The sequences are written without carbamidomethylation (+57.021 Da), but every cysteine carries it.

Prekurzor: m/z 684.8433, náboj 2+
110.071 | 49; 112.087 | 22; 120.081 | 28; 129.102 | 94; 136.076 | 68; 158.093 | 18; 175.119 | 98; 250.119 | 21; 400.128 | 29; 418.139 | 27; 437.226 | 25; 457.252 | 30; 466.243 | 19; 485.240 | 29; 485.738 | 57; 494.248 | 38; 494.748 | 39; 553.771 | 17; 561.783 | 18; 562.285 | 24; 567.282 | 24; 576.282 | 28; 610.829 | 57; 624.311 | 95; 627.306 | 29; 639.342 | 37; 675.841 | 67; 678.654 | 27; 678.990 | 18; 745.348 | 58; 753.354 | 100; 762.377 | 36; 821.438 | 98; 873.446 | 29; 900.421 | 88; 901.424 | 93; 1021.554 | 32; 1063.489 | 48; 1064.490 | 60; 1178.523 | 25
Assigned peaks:
| m/z | ion |
|---|---|
| 112.087 | imm. R-NH3 |
| 158.093 | y1-NH3 |
| 175.119 | y1 |
| 400.128 | b3-H2O |
| 418.139 | b3 |
| 457.252 | y4 |
| 675.841 | p-H2O 2+ |
| 821.438 | y7-NH3 |
| 1021.554 | y9-NH3 |
Leading candidate: (ac)-CQSLPQRPNAR
Match probability: 0.35
Other contenders: none close
Measured neutral mass: 1367.672 Da

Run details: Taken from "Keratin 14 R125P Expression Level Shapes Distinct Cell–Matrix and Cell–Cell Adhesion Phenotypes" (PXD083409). Taxon: Homo sapiens. The sample: material: integrin adhesion complexes from keratinocytes; time: 72 h culture; extract: DTBP-crosslinked integrin adhesion complex isolation, in-gel trypsin digestion. For digestion, trypsin was used. The peptides were measured on Q Exactive HF.